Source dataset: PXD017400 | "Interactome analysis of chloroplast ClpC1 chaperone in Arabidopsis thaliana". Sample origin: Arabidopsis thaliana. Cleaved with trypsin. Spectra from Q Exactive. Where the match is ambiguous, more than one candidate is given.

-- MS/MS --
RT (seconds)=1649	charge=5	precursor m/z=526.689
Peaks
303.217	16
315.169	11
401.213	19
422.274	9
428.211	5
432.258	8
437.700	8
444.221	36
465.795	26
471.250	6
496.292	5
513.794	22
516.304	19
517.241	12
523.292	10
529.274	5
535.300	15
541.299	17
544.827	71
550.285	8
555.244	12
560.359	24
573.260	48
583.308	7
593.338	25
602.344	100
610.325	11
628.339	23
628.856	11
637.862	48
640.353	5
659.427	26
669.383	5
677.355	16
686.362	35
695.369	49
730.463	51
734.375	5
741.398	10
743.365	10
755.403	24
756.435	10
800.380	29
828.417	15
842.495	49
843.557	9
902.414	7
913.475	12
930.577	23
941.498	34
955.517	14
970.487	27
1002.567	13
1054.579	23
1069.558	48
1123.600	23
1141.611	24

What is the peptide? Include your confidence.
TGEILSPKDISVDADGTSLAVKEKR (99%)

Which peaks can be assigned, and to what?
602.344 [y11²⁺]; 544.827 [y10²⁺]; 730.463 [y6]; 695.369 [y13²⁺]; 637.862 [y12²⁺]; 686.362 [y13-H2O²⁺]; 941.498 [b9]; 659.427 [y5]; 465.795 [y8²⁺]; 593.338 [y11-H2O²⁺]; 560.359 [y4]; 1141.611 [b11]; 930.577 [y8]; 1123.600 [b11-H2O]; 1054.579 [b10]; 516.304 [y9²⁺]; 541.299 [internal-PKDIS]; 303.217 [y2]; 628.856 [y12-H2O²⁺]; 843.557 [y7]; 422.274 [y7²⁺]; 432.258 [y3]; 583.308 [b6-H2O]; 471.250 [b9²⁺]

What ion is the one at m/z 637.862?
m/z 637.862: y12²⁺, the last 12 residues (ADGTSLAVKEKR), charge 2+.

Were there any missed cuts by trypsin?
n = 3; after K8, K22 and K24.